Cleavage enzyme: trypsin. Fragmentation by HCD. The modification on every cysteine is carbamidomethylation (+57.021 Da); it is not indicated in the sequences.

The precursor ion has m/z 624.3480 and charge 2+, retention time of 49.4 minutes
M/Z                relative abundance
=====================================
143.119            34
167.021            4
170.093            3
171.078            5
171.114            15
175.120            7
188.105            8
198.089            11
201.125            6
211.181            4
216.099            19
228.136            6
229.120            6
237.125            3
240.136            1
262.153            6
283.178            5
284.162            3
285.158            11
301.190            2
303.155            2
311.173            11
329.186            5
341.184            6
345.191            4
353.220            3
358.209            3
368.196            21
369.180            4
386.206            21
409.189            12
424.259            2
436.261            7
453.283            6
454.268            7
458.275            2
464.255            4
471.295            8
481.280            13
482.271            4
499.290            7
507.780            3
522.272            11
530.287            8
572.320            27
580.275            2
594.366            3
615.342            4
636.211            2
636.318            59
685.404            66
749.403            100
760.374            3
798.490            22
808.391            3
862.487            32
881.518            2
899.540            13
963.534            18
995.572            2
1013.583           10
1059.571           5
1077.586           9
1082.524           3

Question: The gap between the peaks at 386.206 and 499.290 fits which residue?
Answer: The gap amounts to 113.084; the matching residue is leucine or isoleucine (L/I) at residue mass 113.084.

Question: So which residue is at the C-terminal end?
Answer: R, that is, arginine.

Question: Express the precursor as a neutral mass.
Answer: Mass (neutral) 1246.681 Da, computed as (m/z − 1.00728) × 2.

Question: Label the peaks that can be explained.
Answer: 175.120 is y1 +R, 262.153 is y2 +S, 409.189 is y3 +M(ox), 522.272 is y4 +I, 636.318 is y5 +N, 749.403 is y6 +I, 862.487 is y7 +L, 963.534 is y8 +T, 482.271 is y8++, 1077.586 is y9 +N, 171.114 is b2 +GI, 285.158 is b3 +N, 386.206 is b4 +T, 499.290 is b5 +L, 345.191 is y3-CH4SO, 458.275 is y4-CH4SO, 572.320 is y5-CH4SO, 685.404 is y6-CH4SO, 798.490 is y7-CH4SO, 899.540 is y8-CH4SO, 1013.583 is y9-CH4SO, 1059.571 is y9-H2O, 530.287 is y9-H2O++, 368.196 is b4-H2O, 369.180 is b4-NH3, 481.280 is b5-H2O, 594.366 is b6-H2O, 143.119 is a2, 358.209 is a4, 471.295 is a5, 615.342 is parent-H2O++, 188.105 is NT-CO internal, 198.089 is NT-H2O internal, 216.099 is NT internal, 228.136 is IN internal, 311.173 is INT-H2O internal, 329.186 is INT internal

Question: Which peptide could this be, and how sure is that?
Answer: GINTLINIM(ox)SR, near certain

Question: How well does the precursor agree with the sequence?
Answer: We calculate m/z 624.3425, so the error is +8.9 ppm.